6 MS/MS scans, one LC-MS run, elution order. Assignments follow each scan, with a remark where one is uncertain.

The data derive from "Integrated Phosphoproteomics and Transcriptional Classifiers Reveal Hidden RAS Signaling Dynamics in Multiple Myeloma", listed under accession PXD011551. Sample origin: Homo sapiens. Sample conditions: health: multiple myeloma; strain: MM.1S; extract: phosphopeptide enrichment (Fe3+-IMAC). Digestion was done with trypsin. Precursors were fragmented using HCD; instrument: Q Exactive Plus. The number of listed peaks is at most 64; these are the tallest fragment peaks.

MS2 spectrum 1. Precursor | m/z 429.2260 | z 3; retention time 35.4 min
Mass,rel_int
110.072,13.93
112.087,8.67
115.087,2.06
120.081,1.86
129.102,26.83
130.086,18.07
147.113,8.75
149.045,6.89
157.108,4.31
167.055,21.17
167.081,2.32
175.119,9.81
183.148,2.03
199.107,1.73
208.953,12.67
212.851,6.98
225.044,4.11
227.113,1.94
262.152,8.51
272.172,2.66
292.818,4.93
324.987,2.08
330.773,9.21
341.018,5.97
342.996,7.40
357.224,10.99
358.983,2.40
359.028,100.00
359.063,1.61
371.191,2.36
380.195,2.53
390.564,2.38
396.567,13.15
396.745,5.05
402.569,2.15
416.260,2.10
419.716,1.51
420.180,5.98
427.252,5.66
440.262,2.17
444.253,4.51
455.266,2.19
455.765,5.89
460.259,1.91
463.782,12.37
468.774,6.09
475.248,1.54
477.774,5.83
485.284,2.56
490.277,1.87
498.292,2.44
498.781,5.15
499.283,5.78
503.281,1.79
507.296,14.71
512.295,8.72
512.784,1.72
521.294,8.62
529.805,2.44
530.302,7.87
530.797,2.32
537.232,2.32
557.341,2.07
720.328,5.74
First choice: RLSSLRAS(ph)TSK
Estimated probability: 0.85
Runners-up: RLSSLRAST(ph)SK, probability 0.05
The site of the modification is ambiguous.
What each peak is, assuming the first:
* 112.087 = imm. R-NH3
* 129.102 = y_1-H2O
* 130.086 = y_1-NH3
* 147.113 = y_1
* 357.224 = b_3
* 396.567 = parent-H3PO4^3
* 416.260 = a_4
* 427.252 = b_8-H3PO4^2
* 444.253 = b_4
* 475.248 = y_5-H3PO4
* 477.774 = b_9-H3PO4^2
* 521.294 = b_10-H3PO4^2
* 557.341 = b_5

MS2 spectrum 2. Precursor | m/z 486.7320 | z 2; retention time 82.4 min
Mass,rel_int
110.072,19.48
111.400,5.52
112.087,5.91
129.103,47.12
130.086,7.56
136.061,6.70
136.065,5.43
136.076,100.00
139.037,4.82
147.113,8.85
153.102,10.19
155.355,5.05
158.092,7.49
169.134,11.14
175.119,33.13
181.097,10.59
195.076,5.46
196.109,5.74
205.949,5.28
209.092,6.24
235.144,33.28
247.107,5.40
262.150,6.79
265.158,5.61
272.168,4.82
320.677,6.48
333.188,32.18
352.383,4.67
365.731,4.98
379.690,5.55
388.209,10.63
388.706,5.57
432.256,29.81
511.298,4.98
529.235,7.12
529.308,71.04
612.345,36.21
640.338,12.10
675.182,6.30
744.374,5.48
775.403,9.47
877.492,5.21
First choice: VYT(ph)PVASR
Estimated probability: 0.99
What each peak is:
* 112.087 = imm. R-NH3
* 136.076 = imm. Y
* 158.092 = y_1-NH3
* 175.119 = y_1
* 235.144 = a_2
* 262.150 = y_2
* 265.158 = y_5^2
* 333.188 = y_3
* 388.209 = y_7-H3PO4^2
* 432.256 = y_4
* 511.298 = y_5-H2O
* 529.308 = y_5
* 612.345 = y_6-H3PO4
* 775.403 = y_7-H3PO4

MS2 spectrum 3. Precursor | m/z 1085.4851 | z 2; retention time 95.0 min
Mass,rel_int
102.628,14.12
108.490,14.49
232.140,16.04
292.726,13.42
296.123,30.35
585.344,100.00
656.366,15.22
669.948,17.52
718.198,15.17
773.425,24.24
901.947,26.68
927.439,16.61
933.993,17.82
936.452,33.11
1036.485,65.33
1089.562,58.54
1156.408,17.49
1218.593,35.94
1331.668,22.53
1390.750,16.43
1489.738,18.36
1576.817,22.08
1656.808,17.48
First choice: AES(ph)PESSAIESTQSTPQKGR
Estimated probability: 0.95
What each peak is:
* 232.140 = y_2
* 585.344 = y_5
* 773.425 = y_7
* 901.947 = y_17^2
* 936.452 = y_18-H3PO4^2
* 1036.485 = parent-H3PO4^2
* 1089.562 = y_10
* 1218.593 = y_11
* 1489.738 = y_14

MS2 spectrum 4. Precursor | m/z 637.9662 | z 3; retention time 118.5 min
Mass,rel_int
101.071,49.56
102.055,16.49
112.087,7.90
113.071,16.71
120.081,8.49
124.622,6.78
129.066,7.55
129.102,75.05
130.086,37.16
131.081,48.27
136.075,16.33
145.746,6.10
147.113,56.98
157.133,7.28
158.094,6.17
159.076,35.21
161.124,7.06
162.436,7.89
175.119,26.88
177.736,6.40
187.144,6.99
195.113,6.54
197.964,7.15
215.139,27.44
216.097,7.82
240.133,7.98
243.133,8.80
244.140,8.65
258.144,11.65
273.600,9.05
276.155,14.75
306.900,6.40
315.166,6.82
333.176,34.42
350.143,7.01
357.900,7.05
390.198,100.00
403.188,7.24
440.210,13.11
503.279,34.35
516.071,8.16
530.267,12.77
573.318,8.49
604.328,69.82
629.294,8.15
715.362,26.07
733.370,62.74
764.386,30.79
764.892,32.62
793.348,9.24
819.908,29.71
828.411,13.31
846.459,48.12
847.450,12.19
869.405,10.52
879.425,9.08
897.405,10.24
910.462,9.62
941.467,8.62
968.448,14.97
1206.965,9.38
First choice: ASQSRPNS(ph)SALETLGGEK
Estimated probability: 0.75
Runners-up: ASQSRPNSS(ph)ALETLGGEK, probability 0.25
The site of the modification is ambiguous.
What each peak is, assuming the first:
* 101.071 = imm. Q
* 102.055 = imm. E
* 112.087 = imm. R-NH3
* 129.102 = y_1-H2O
* 130.086 = y_1-NH3
* 131.081 = a_2
* 147.113 = y_1
* 159.076 = b_2
* 187.144 = TL-CO internal
* 215.139 = TL internal
* 216.097 = SQ internal
* 243.133 = LE internal
* 244.140 = SR internal
* 258.144 = y_2-H2O
* 276.155 = y_2
* 315.166 = y_3-H2O
* 333.176 = y_3
* 390.198 = y_4
* 503.279 = y_5
* 530.267 = b_5
* 604.328 = y_6
* 715.362 = y_7-H2O
* 733.370 = y_7
* 764.386 = y_15-H3PO4^2
* 764.892 = y_15-H3PO4^2 13C
* 828.411 = y_16-H3PO4^2
* 846.459 = y_8
* 968.448 = b_10-H3PO4

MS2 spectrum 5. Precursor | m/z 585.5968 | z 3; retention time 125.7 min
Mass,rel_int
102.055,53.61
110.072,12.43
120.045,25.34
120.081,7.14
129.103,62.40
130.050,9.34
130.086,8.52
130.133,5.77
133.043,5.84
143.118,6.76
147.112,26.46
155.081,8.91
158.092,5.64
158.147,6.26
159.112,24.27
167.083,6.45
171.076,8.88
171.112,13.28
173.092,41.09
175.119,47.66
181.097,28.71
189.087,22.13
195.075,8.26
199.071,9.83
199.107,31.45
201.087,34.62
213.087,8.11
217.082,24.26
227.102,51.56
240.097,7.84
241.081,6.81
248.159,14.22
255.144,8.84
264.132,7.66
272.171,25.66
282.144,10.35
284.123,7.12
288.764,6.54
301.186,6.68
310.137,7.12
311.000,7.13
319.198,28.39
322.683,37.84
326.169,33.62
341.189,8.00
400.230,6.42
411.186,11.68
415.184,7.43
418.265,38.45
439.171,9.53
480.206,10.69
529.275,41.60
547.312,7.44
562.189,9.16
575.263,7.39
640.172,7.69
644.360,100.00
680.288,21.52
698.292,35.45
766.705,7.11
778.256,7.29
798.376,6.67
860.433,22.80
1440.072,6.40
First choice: AET(ph)PTESVSEPEVATK
Estimated probability: 0.85
Runners-up: AETPT(ph)ESVSEPEVATK, probability 0.05; AETPTES(ph)VSEPEVATK, probability 0.05
The site of the modification is ambiguous.
What each peak is, assuming the first:
* 102.055 = imm. E
* 129.103 = y_1-H2O
* 130.086 = y_1-NH3
* 147.112 = y_1
* 173.092 = a_2
* 201.087 = b_2
* 248.159 = y_2
* 284.123 = b_3-H3PO4
* 301.186 = y_3-H2O
* 319.198 = y_3
* 322.683 = y_6^2
* 326.169 = PEV internal
* 415.184 = PTES internal
* 418.265 = y_4
* 547.312 = y_5
* 562.189 = b_5-H2O
* 644.360 = y_6
* 698.292 = b_7-H3PO4
* 778.256 = b_7-H2O
* 860.433 = y_8

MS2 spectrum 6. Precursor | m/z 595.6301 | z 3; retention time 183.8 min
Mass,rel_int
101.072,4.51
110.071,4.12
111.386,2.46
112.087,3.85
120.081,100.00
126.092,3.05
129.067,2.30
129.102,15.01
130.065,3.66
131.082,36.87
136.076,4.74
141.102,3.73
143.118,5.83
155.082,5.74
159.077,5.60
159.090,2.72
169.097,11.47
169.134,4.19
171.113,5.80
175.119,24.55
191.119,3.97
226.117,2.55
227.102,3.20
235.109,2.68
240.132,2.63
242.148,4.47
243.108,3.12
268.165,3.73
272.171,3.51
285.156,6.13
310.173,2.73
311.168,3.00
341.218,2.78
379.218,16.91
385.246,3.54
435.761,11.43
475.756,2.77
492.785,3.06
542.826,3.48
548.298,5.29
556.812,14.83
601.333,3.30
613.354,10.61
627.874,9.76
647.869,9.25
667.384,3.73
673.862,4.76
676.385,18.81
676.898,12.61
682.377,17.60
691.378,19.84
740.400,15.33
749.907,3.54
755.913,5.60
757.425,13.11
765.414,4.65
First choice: SAFSS(ph)LQNIPESLRR
Estimated probability: 0.90
Runners-up: SAFS(ph)SLQNIPESLRR, probability 0.10
The site of the modification is ambiguous.
What each peak is, assuming the first:
* 101.072 = imm. Q
* 112.087 = imm. R-NH3
* 120.081 = imm. F
* 131.082 = a_2
* 159.077 = b_2
* 175.119 = y_1
* 227.102 = PE internal
* 235.109 = FS internal
* 242.148 = LQ internal
* 243.108 = QN internal
* 379.218 = y_6^2
* 435.761 = y_7^2
* 492.785 = y_8^2
* 548.298 = y_9-NH3^2
* 556.812 = y_9^2
* 613.354 = y_10^2
* 647.869 = y_11-H3PO4^2
* 691.378 = y_12-H3PO4^2
* 740.400 = y_6-NH3
* 757.425 = y_6